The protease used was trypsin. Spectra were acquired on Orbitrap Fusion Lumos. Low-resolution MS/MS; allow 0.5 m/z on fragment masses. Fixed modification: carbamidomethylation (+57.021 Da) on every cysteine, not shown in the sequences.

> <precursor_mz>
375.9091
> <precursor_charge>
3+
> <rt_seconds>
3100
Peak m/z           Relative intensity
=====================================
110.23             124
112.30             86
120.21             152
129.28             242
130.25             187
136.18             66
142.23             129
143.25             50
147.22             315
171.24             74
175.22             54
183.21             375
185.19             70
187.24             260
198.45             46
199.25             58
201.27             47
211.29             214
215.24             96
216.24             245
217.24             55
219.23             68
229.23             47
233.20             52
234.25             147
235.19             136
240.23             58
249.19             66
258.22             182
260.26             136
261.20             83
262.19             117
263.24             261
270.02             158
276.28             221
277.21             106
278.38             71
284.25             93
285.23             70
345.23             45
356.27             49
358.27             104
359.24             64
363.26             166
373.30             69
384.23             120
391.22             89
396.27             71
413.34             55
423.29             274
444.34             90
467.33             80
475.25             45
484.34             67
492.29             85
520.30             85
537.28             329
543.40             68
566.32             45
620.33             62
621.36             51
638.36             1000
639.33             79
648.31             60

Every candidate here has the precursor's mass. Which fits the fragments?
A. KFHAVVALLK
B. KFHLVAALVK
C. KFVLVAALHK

The answer is A.

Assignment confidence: 99%
Peak assignments: 110.23 [Imm-H], 120.21 [Imm-F], 147.22 [y1], 187.24 [y3^2+], 258.22 [b2-H2O], 260.26 [y2], 276.28 [b2], 373.30 [y3], 396.27 [b3-NH3], 413.34 [b3], 444.34 [y4], 467.33 [b4-NH3], 484.34 [b4], 543.40 [y5]